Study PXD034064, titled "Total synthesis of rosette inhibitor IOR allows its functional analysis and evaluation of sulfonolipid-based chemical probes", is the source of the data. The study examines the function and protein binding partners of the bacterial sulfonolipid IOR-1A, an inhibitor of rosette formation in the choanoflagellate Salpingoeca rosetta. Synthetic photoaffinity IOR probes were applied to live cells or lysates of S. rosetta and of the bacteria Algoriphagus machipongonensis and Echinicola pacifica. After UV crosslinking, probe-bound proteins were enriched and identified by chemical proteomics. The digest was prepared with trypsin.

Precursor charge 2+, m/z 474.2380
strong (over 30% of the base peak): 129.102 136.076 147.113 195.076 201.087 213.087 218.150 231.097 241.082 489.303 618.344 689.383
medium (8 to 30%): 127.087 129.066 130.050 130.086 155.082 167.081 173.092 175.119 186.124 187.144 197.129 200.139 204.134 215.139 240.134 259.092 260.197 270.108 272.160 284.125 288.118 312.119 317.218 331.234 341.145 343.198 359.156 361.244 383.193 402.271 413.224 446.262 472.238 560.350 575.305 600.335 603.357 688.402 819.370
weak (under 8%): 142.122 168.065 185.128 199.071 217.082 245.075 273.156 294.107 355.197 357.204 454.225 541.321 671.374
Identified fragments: 147.113 y1, 218.150 y2, 331.234 y3, 402.271 y4, 489.303 y5, 618.344 y6, 689.383 y7, 259.092 b2, 129.102 y1-H2O, 130.086 y1-NH3, 200.139 y2-H2O, 600.335 y6-H2O, 671.374 y7-H2O, 241.082 b2-H2O, 312.119 b3-H2O, 231.097 a2, 173.092 int. EA-CO, 185.128 int. AI, 199.071 int. ES-H2O, 201.087 int. EA, 217.082 int. ES, 270.108 int. AES-H2O, 272.160 int. SAI, 288.118 int. AES, 343.198 int. SAIA, 359.156 int. AESA
Candidates, best first:
1) EEAESAIAK - 0.99
Mods: none | Explained intensity: 61% | Backbone bonds with an ion: 7 of 8 | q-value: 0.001 | Observed mass: 946.461 Da | Order not shown by the fragments: none